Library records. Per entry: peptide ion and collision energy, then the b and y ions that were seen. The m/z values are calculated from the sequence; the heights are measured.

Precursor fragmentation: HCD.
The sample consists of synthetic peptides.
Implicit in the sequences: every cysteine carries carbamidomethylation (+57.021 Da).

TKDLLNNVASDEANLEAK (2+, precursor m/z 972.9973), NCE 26
147.11 12 y(1)
218.15 42 y(2)
230.15 24 b(2)
345.18 20 b(3)
347.19 21 y(3)
458.26 25 b(4)
460.28 13 y(4)
571.34 35 b(5)
574.32 16 y(5)
645.36 18 y(6)
685.39 13 b(6)
774.40 22 y(7)
799.43 16 b(7)
864.43 8 b(16)^2
889.43 13 y(8)
898.50 43 b(8)
922.47 7 y(17)^2
969.54 18 b(9)
976.46 46 y(9)
1047.50 100 y(10)
1056.57 5 b(10)
1146.56 37 y(11)
1171.60 15 b(11)
1260.61 24 y(12)
1374.65 65 y(13)
1485.72 5 b(14)
1487.73 30 y(14)
1600.82 16 y(15)
1715.84 19 y(16)
1727.84 11 b(16)
1798.88 7 b(17)

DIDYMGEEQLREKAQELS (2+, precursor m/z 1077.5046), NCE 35
106.05 2 y(1)
219.13 2 y(2)
229.12 29 b(2)
344.15 100 b(3)
348.18 2 y(3)
476.24 2 y(4)
507.21 22 b(4)
547.27 1 y(5)
638.25 4 b(5)
675.37 3 y(6)
695.27 2 b(6)
758.88 4 y(13)^2
804.41 2 y(7)
824.40 3 y(14)^2
839.89 6 b(14)^2
903.92 6 b(15)^2
905.94 7 y(15)^2
960.51 7 y(8)
963.45 4 y(16)^2
1019.99 1 y(17)^2
1024.98 4 b(17)^2
1073.59 4 y(9)
1201.65 5 y(10)
1330.70 5 y(11)
1350.60 2 b(11)
1459.74 1 y(12)
1516.76 6 y(13)

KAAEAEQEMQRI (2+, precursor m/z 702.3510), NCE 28
200.14 40 b(2)
271.18 40 b(3)
400.22 20 b(4)
547.30 40 y(4)
600.30 20 b(6)
636.80 40 b(11)^2
676.34 40 y(5)
804.40 60 y(6)
933.45 60 y(7)
1004.48 100 y(8)
1133.53 60 y(9)
1204.56 100 y(10)
1275.60 80 y(11)

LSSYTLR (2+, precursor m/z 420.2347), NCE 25
175.12 4 y(1)
201.12 28 b(2)
288.20 2 y(2)
320.18 1 y(5)^2
363.69 1 y(6)^2
389.25 14 y(3)
552.31 17 y(4)
639.35 100 y(5)
726.38 87 y(6)

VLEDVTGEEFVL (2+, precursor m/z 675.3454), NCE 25
132.10 43 y(1)
213.16 16 b(2)
231.17 30 y(2)
457.23 12 b(4)
556.30 16 b(5)
657.35 12 b(6)
843.41 14 b(8)
972.45 100 b(9)
1119.52 96 b(10)
1218.59 9 b(11)

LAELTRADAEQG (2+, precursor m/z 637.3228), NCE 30
185.13 100 b(2)
204.10 53 y(2)
314.17 55 b(3)
333.14 5 y(3)
404.18 2 y(4)
427.26 7 b(4)
435.74 5 b(8)^2
471.26 6 b(9)^2
528.30 2 b(5)
535.78 12 b(10)^2
599.81 3 b(11)^2
684.40 12 b(6)
746.34 10 y(7)
755.44 7 b(7)
847.39 31 y(8)
870.47 35 b(8)
941.51 35 b(9)
960.47 23 y(9)
1070.55 97 b(10)
1089.52 36 y(10)
1160.55 14 y(11)

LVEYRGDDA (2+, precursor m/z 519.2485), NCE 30
205.08 3 y(2)
213.16 27 b(2)
342.20 2 b(3)
462.71 2 y(8)^2
533.23 3 y(5)
696.29 20 y(6)
825.34 100 y(7)
833.42 2 b(7)
924.41 20 y(8)
948.44 2 b(8)

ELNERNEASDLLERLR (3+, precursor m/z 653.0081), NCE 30
175.12 15 y(1)
222.66 19 y(3)^2
243.13 3 b(2)
287.18 1 y(4)^2
288.20 3 y(2)
343.72 3 y(5)^2
400.26 100 y(6)^2
443.21 1 b(7)^2
457.77 2 y(7)^2
501.29 2 y(8)^2
536.81 15 y(9)^2
573.35 2 y(4)
579.75 4 b(10)^2
601.33 2 y(10)^2
658.35 6 y(11)^2
686.43 1 y(5)
835.41 4 b(14)^2
885.41 3 b(7)
891.95 3 b(15)^2
1158.50 13 b(10)